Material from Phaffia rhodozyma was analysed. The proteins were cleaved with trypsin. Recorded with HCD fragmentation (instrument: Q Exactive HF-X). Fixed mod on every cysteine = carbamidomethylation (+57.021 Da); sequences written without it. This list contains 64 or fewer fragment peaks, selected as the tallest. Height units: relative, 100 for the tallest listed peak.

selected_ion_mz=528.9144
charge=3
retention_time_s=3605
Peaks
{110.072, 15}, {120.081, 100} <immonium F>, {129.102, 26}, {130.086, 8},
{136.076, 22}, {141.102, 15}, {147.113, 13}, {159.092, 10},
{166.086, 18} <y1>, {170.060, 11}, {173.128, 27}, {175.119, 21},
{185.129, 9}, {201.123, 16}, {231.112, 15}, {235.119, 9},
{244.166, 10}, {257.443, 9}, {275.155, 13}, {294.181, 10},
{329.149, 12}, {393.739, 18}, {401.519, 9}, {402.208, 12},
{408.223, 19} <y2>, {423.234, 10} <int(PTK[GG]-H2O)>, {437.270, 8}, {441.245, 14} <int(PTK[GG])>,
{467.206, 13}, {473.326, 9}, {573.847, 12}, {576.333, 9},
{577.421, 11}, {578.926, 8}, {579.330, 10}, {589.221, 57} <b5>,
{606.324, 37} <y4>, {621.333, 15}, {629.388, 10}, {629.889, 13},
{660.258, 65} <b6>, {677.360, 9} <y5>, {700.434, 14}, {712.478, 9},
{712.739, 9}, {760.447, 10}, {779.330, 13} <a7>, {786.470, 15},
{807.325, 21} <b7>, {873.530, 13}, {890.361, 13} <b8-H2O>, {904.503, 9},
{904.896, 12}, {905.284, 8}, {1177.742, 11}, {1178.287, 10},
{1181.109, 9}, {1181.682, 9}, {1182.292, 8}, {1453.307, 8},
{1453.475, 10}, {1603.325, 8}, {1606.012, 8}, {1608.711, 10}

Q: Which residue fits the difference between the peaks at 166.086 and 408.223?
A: The observed gap, 242.137, agrees with the residue mass of lysine (K) with a diglycine remnant of ubiquitin, 242.138.

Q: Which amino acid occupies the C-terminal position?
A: Phenylalanine (F).

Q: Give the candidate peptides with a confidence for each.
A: RDSDDAFTAPTK[GG]F [almost certain]

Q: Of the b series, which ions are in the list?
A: b5, b6 and b7.